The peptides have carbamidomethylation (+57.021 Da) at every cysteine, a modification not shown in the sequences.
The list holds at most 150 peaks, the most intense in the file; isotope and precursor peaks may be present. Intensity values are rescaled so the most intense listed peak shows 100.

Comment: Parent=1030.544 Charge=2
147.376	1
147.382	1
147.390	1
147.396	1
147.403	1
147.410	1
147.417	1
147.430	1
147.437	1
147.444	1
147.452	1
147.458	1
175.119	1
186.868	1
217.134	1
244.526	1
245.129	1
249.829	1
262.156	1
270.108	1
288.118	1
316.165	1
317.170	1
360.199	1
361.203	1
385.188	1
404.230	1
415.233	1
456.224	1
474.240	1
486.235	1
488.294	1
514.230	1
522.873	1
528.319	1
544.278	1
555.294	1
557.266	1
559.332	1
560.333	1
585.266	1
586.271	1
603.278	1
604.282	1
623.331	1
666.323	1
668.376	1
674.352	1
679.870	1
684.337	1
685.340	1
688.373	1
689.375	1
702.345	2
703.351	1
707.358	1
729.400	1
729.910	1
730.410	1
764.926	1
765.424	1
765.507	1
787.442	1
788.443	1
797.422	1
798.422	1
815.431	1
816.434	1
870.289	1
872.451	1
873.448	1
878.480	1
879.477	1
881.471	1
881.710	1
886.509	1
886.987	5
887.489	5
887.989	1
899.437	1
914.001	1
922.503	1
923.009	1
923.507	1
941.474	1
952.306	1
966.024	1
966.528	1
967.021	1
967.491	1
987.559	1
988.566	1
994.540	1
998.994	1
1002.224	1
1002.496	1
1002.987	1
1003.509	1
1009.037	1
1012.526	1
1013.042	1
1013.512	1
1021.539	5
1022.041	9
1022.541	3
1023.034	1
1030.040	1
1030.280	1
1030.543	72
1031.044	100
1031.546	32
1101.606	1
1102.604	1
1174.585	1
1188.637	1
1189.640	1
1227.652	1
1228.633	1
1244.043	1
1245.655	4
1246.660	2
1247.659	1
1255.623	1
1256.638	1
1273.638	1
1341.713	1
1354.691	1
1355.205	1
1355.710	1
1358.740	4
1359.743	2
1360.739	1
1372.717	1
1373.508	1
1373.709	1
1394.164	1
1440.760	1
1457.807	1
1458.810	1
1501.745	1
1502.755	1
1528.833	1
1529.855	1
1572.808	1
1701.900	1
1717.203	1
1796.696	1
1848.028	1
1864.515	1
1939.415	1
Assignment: ESAPFAVIGSNTVVEAKGQR
Conf.: 99%
Mods: none
Chemical formula: C89H146N26O30
Intensity explained: 96%
Bonds covered: 17 of 19
Order taken from the database: P4-F5, G18-Q19
Peaks accounted for: 175.119 = y1 | 217.134 = int(PF-CO) | 245.129 = int(PF) | 270.108 = b3-H2O | 288.118 = b3 | 316.165 = int(APF) | 317.170 = int(APF) iso1 | 360.199 = y3 | 361.203 = y3 iso1 | 415.233 = int(PFAV) | 488.294 = y4 | 514.230 = b5-H2O | 528.319 = int(PFAVI) | 559.332 = y5 | 560.333 = y5 iso1 | 585.266 = b6-H2O | 586.271 = b6-H2O iso1 | 603.278 = b6 | 604.282 = b6 iso1 | 623.331 = y12^2 | 674.352 = a7 | 679.870 = y13^2 | 684.337 = b7-H2O | 685.340 = b7-H2O iso1 | 688.373 = y6 | 689.375 = y6 iso1 | 702.345 = b7 | 703.351 = b7 iso1 | 764.926 = y15^2 | 765.424 = y15^2 iso1 | 787.442 = y7 | 788.443 = y7 iso1 | 797.422 = b8-H2O | 798.422 = b8-H2O iso1 | 815.431 = b8 | 816.434 = b8 iso1 | 872.451 = b9 | 873.448 = b9 iso1 | 878.480 = y17-NH3^2 | 886.509 = y8 | 886.987 = y17^2 | 887.489 = y17^2 iso1 | 887.989 = y17^2 iso2 | 914.001 = y18-NH3^2 | 922.503 = y18^2 | 923.009 = y18^2 iso1 | 923.507 = y18^2 iso2 | 941.474 = b10-H2O | 966.024 = y19^2 | 966.528 = y19^2 iso1 | 987.559 = y9 | 988.566 = y9 iso1 | 1021.539 = parent-H2O^2 | 1022.041 = parent-H2O^2 iso1 | 1022.541 = parent-H2O^2 iso2 | 1023.034 = parent-H2O^2 iso3 | 1030.543 = parent^2 | 1031.044 = parent^2 iso1 | 1031.546 = parent^2 iso2 | 1101.606 = y10 | 1102.604 = y10 iso1 | 1174.585 = b12 | 1188.637 = y11 | 1189.640 = y11 iso1 | 1227.652 = y12-H2O | 1228.633 = y12-NH3 | 1245.655 = y12 | 1246.660 = y12 iso1 | 1247.659 = y12 iso2 | 1255.623 = b13-H2O | 1273.638 = b13 | 1341.713 = y13-NH3 | 1354.691 = b14-H2O | 1358.740 = y13 | 1359.743 = y13 iso1 | 1360.739 = y13 iso2 | 1372.717 = b14 | 1373.709 = b14 iso1 | 1457.807 = y14 | 1458.810 = y14 iso1 | 1501.745 = b15 | 1502.755 = b15 iso1 | 1528.833 = y15

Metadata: Sample conditions: run type: standard. For these spectra the fragmentation method was HCD. Sample: chemically synthesised peptides.